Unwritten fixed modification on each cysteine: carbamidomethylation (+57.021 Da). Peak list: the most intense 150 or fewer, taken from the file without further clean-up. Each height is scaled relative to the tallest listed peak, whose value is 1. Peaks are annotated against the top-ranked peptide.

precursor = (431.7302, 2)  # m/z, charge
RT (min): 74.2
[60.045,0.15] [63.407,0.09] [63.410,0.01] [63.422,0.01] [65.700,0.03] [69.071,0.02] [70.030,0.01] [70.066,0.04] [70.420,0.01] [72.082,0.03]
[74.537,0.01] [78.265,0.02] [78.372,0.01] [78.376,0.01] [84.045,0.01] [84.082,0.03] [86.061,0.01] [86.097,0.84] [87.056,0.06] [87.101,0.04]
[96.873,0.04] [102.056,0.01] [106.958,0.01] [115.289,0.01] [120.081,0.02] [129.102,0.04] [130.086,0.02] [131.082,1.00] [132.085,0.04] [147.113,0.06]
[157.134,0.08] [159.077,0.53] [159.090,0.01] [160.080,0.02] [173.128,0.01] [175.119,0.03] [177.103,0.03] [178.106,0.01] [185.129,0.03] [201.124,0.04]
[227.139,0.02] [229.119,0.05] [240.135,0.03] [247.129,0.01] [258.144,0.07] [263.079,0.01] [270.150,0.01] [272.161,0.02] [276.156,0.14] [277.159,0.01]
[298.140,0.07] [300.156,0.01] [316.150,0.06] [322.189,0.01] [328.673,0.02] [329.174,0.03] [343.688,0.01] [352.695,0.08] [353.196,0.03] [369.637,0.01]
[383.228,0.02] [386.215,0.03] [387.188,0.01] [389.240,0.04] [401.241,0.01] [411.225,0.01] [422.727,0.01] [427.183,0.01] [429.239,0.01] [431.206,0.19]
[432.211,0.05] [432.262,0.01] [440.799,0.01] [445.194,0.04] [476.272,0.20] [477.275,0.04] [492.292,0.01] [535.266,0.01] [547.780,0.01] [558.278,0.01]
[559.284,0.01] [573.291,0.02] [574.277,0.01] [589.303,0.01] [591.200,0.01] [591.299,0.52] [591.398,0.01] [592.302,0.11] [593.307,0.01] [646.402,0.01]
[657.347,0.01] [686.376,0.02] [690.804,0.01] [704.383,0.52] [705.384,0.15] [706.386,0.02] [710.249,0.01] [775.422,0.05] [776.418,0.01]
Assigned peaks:
mz,ion
147.113,y1
276.156,y2
389.240,y3
476.272,y4
591.299,y5
704.383,y6
352.695,y6^2
775.422,y7
159.077,b2
272.161,b3
387.188,b4
129.102,y1-H2O
130.086,y1-NH3
258.144,y2-H2O
573.291,y5-H2O
574.277,y5-NH3
686.376,y6-H2O
343.688,y6-H2O^2
60.045,a1
131.082,a2
422.727,prec-H2O^2
157.134,int(AI-CO)
173.128,int(SI-CO)
185.129,int(AI)
201.124,int(SI)
229.119,int(ID)
298.140,int(IDS-H2O)
300.156,int(AID)
316.150,int(IDS)
445.194,int(DSIE)
84.045,imm. E-H2O
84.082,imm. K-NH3
86.097,imm. L/I
102.056,imm. E
87.101,imm. L/I+i
132.085,a2+i
160.080,b2+i
277.159,y2+i
353.196,y6^2+i
477.275,y4+i
592.302,y5+i
593.307,y5+2i
705.384,y6+i
706.386,y6+2i
776.418,y7+i
Top candidate: SAIDSIEK, 99%
Modifications: none | Molecular formula: C36H63N9O15 | Precursor mass error: +1.7 ppm | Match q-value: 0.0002 | Neutral mass: 861.446 Da | Order not shown by the fragments: none

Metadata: Experimental condition: organism: Synechococcus; treatment: cyanophage infection. Peptides were produced with trypsin as the protease. The fragmentation method was HCD, and the measurements were made on Q Exactive.